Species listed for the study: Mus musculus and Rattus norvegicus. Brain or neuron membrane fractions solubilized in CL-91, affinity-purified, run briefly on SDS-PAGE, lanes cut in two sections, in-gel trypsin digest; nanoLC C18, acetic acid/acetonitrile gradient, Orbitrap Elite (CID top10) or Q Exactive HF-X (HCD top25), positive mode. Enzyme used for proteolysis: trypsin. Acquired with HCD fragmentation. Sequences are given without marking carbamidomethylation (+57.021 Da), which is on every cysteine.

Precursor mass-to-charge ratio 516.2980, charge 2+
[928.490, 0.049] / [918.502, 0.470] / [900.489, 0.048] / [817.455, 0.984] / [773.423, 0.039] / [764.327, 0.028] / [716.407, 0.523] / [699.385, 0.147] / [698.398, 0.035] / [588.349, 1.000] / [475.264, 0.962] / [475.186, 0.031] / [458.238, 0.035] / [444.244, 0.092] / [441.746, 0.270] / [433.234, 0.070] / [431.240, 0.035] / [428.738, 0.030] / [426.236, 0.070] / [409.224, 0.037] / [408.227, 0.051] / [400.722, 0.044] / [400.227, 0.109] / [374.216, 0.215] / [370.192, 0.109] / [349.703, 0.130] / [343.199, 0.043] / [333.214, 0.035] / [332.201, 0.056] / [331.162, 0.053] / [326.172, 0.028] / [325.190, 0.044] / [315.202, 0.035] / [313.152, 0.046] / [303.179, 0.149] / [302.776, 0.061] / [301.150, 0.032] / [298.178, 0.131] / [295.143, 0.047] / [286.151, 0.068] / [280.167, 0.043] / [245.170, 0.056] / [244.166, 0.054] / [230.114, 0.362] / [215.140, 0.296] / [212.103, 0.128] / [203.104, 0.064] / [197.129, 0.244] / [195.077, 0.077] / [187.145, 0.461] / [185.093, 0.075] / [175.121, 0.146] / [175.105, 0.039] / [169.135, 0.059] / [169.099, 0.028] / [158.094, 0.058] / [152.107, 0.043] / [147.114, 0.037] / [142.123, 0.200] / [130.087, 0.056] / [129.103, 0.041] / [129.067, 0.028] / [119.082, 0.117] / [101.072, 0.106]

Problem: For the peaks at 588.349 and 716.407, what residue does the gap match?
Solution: The observed gap, 128.058, agrees with the residue mass of glutamine (Q), 128.059.

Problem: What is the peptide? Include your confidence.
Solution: ITTQITAGAR
Estimated probability: 99%
Next best: -

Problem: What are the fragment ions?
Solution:
imm. Q	101.072
int. AG	129.067
y1-NH3	158.094
y1	175.121
int. TT-H2O	185.093
a2	187.145
b2-H2O	197.129
int. TT	203.104
int. TQ-H2O	212.103
b2	215.140
int. TQ	230.114
y3-NH3	286.151
b3-H2O	298.178
int. TAGA	301.150
y3	303.179
int. TTQ-H2O	313.152
int. TQI-H2O	325.190
int. TTQ	331.162
int. TQI	343.199
y7-H2O 2+	349.703
y4	374.216
y8-H2O 2+	400.227
y8-NH3 2+	400.722
b4-H2O	426.236
b4	444.244
y5-NH3	458.238
y5	475.264
y6	588.349
y7-H2O	698.398
y7-NH3	699.385
y7	716.407
y8	817.455
y9-H2O	900.489
y9	918.502

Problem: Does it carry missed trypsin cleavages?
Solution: No missed cleavages.

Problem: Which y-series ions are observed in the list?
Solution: y1, y3, y4, y5, y6, y7, y8 and y9.

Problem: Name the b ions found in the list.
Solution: b2 and b4.

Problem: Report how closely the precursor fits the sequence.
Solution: The calculated value is m/z 516.2958, and the resulting error is +4.2 ppm.